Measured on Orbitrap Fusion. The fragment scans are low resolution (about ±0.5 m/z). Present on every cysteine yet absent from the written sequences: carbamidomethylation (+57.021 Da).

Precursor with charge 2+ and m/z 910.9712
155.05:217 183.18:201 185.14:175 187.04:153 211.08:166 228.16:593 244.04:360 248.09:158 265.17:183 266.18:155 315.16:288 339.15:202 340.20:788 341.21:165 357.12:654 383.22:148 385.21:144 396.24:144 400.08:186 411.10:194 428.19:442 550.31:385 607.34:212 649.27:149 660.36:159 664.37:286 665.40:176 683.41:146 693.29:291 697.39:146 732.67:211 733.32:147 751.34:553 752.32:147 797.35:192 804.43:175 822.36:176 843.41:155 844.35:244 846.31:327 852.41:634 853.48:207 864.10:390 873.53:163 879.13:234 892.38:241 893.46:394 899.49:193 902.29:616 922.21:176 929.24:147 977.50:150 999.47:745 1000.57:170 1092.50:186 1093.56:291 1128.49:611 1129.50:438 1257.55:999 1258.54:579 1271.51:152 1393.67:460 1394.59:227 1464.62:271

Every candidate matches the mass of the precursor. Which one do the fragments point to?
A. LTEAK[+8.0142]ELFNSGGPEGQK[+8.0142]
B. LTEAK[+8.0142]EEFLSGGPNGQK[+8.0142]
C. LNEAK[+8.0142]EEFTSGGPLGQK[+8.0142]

LNEAK[+8.0142]EEFTSGGPLGQK[+8.0142], labeled C.

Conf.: 99%
Explained peaks:
1257.55	y12
340.20	y3
999.47	y10
357.12	b3
852.41	y9
902.29	precursor-H2O^2+
1128.49	y11
228.16	b2
1258.54	y12 isotope
751.34	y8
1393.67	y13
428.19	b4
1129.50	y11 isotope
550.31	y5
693.29	b6
664.37	y7
1464.62	y14 or b14-NH3
1394.59	y13 isotope
155.05	y1
607.34	y6
853.48	y9 isotope
339.15	b3-H2O
411.10	b4-NH3
797.35	y15^2+
400.08	a4
265.17	y2-H2O
822.36	b7
804.43	b7-H2O
1000.57	y10 isotope
211.08	b2-NH3
1271.51	b12
752.32	y8 isotope
733.32	y8-H2O or y14^2+
697.39	y13^2+